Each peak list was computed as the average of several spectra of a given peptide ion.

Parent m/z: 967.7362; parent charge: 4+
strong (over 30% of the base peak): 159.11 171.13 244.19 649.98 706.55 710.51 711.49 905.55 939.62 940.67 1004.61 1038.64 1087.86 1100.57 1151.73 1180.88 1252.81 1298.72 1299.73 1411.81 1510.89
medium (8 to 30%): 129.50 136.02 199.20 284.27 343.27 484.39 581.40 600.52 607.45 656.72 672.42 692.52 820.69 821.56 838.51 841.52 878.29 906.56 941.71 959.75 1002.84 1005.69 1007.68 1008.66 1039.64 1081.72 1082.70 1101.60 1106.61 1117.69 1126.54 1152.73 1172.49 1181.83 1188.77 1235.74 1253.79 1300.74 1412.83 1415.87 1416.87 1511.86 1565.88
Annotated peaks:
y2 +HK	284.27
y4 +SL	484.39
y6 +PE	710.51
y7 +Q	838.51
y8 +T	939.62
y9 +V	1038.64
y10 +L	1151.73
y11 +T	1252.81
y12 +Y	1415.87
y17++	1002.84
y18+++ +L	706.55
y19++ +G	1087.86
y20++ +W	1180.88
y21+++ +V	820.69
b2 +VV	199.20
b4 +GS	343.27
b6 +TH	581.40
y6-H2O	692.52
y11-NH3	1235.74
b11-H2O	1106.61
a2	171.13
immonium W	159.11
y6 iso1	711.49
y8 iso1	940.67
y9 iso1	1039.64
y10 iso1	1152.73
y11 iso1	1253.79
y12 iso1	1416.87
Hits: {"VVGSTHPEFVAGDLVWGLSGWEEYTLVTQPESLHK": "high"}
Calculated mass: 3866.9156 Da

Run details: The material is from Zea mays. Fragmented by HCD. Fragments were measured at unit resolution, so match them within 0.5 m/z.